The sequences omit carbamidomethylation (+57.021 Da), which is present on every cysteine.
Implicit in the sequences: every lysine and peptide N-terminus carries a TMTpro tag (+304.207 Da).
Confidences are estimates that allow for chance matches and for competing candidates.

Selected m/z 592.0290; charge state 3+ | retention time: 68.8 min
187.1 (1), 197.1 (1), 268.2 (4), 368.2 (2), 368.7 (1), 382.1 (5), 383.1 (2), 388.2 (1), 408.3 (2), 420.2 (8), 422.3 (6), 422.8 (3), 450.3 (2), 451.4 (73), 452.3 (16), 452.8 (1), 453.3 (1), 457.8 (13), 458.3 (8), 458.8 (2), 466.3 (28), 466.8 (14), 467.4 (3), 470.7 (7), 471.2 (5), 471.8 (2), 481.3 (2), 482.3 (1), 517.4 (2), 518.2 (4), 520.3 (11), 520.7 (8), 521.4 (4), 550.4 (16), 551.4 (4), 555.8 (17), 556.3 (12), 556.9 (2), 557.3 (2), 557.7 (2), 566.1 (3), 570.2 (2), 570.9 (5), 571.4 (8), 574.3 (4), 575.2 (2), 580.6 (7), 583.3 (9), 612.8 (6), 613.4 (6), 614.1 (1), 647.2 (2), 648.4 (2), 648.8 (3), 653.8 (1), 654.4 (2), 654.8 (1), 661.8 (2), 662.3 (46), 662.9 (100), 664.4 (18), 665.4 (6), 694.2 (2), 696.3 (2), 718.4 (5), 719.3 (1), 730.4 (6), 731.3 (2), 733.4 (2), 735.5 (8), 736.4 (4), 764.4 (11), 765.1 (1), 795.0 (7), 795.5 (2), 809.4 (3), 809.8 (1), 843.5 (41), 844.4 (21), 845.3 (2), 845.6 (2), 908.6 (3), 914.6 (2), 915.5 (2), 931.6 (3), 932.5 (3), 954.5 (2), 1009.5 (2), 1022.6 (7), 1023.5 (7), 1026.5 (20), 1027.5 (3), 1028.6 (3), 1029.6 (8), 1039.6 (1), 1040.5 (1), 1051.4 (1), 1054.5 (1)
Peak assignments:
451.4: y1
550.4: y2
735.5: y4
931.6: y6
466.3: y6^2+
580.6: y8^2+
730.4: b5
843.5: b6
422.3: b6^2+
470.7: b7^2+
520.3: b8^2+
555.8: b9^2+
612.8: b10^2+
662.3: b11^2+
718.4: y4-17
914.6: y6-17
664.4: y3 or y10^2+
452.3: y1 M+1
551.4: y2 M+1
719.3: y4-17 M+1
731.3: b5 M+1
736.4: y4 M+1
844.4: b6 M+1
915.5: y6-17 M+1
Sequences that fit:
1. AAAPDIPVANVK, 99%
Modifications: only the fixed ones | Matched intensity: 48% | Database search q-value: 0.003 | Source protein: Aminopeptidase Y (Arg, Lys, Leu preference) (KY5_4733c, A0A291QDH2) | Taxon: Streptomyces formicae | Neutral mass: 1773.065 Da | Cleavage: one end was not made by the enzyme

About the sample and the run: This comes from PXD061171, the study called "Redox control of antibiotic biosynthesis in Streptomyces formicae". Sampled organism(s): Streptomyces formicae. Proteolysis was carried out with trypsin. Recorded with CID fragmentation (instrument: Orbitrap Eclipse). Low-resolution MS/MS; allow 0.5 m/z on fragment masses.